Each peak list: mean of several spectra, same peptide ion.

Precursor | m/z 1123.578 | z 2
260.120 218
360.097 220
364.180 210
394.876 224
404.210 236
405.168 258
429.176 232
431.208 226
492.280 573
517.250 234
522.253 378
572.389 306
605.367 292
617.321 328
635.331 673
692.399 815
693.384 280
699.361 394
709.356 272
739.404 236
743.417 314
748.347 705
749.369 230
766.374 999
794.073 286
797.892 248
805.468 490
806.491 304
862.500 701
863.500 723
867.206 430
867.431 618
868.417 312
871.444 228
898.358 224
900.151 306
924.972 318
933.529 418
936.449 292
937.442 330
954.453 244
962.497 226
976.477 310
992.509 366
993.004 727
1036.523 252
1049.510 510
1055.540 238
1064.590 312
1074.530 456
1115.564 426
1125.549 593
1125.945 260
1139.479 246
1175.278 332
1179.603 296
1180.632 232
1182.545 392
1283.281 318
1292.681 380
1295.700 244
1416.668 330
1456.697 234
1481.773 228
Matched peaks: int(TGT) at 260.120; b3 at 364.180; y4 at 492.280; b5 at 522.253; y5 at 605.367; b6-H2O at 617.321; b6 at 635.331; y6 at 692.399; b7-H2O at 748.347; b7 at 766.374; y15-NH3^2+ at 797.892; y7 at 805.468; y8 at 862.500; y8 M+1 at 863.500; b8 at 867.431; y9 at 933.529; b9-H2O at 936.449; b9-H2O M+1 at 937.442; b9 at 954.453; y19^2+ at 992.509; y19^2+ M+1 at 993.004; b10-H2O at 1049.510; y10 at 1064.590; y11 at 1179.603; b11 at 1182.545; y12 at 1292.681
Peptide candidates: {"VYTGTLMTSLDMAGLSITIMK": "99%"}
Explained intensity: 53%
Bonds covered: 15 of 20

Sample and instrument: The sample was obtained from Zea mays. Precursors were fragmented using CID.